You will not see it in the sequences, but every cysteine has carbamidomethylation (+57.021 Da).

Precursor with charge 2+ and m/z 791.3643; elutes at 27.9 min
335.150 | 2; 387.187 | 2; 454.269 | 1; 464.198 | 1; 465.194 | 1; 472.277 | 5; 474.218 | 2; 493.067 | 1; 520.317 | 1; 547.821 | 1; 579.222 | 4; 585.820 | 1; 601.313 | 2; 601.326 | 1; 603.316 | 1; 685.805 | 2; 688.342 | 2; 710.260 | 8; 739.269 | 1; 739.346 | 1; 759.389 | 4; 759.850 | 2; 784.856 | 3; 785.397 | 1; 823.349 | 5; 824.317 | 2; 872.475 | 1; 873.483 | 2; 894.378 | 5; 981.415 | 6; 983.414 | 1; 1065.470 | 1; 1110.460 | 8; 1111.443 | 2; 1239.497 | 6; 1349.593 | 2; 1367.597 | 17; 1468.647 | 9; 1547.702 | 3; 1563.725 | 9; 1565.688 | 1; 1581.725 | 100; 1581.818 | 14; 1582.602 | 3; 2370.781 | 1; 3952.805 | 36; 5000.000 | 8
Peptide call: LTKEESALMDECR (very strong)
Chemical formula: C63H108N18O25S2
Calculated mass: 1580.7174 Da
Bonds covered: 11 of 12
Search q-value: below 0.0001
Precursor neutral mass: 1580.714 Da
Assignments: y2 at 335.150, internal-KEE at 387.187, b4-H2O at 454.269, y3 at 464.198, b4 at 472.277, internal-KEES at 474.218, y4 at 579.222, b5 at 601.313, y5 at 710.260, b7 at 759.389, y6 at 823.349, b8 at 872.475, y7 at 894.378, y8 at 981.415, y9 at 1110.460, y10 at 1239.497, y11-H2O at 1349.593, y11 at 1367.597, y12 at 1468.647, precursor at 1581.725

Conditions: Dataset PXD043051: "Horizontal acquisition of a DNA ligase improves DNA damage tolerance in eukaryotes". The sample derives from Adineta vaga. Sample conditions: material: whole animal soluble protein extract. Peptides were produced with trypsin as the protease. The measurements were made on timsTOF Pro.